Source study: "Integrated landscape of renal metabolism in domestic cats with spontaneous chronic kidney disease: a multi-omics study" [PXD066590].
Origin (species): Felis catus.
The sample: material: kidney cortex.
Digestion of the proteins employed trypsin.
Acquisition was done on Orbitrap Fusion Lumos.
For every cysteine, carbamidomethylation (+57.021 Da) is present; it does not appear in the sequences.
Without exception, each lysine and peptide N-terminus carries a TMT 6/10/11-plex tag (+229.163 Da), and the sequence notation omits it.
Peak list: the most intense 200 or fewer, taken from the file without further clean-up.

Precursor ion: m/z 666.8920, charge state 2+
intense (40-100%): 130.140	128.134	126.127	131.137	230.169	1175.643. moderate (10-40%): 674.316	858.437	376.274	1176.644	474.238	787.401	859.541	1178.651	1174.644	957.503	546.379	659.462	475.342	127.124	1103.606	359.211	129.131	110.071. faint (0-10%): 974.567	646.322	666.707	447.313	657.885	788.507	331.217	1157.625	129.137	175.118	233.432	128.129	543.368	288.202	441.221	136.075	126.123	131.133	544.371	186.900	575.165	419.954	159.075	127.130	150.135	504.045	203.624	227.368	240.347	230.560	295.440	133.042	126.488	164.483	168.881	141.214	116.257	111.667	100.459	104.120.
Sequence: EDAELAVK (very strong, 99%)
Mods: only the fixed ones | Elemental formula: C53[13C]8H103N11[15N]2O19 | Source protein: FMN hydroxy acid dehydrogenase domain-containing protein (HAO2, A0ABI8A0E3) | Stretches of unproven order: none
Annotated peaks: y1+ = 376.274, y2+ = 475.342, y3+ = 546.379, y4+ = 659.462, y5+ = 788.507, y6+ = 859.541, y7+ = 974.567, b1+ = 359.211, b2+ = 474.238, b4+ = 674.316, b5+ = 787.401, b6+ = 858.437, b7+ = 957.503, a1+ = 331.217, a4+ = 646.322, precursor-H2O++ = 657.885, cleaved tag = 230.169, tag reporter = 126.123, tag reporter = 126.127, tag reporter = 127.124, tag reporter = 127.130, tag reporter = 128.129, tag reporter = 128.134, tag reporter = 129.131, tag reporter = 129.137, tag reporter = 130.140, tag reporter = 131.133, tag reporter = 131.137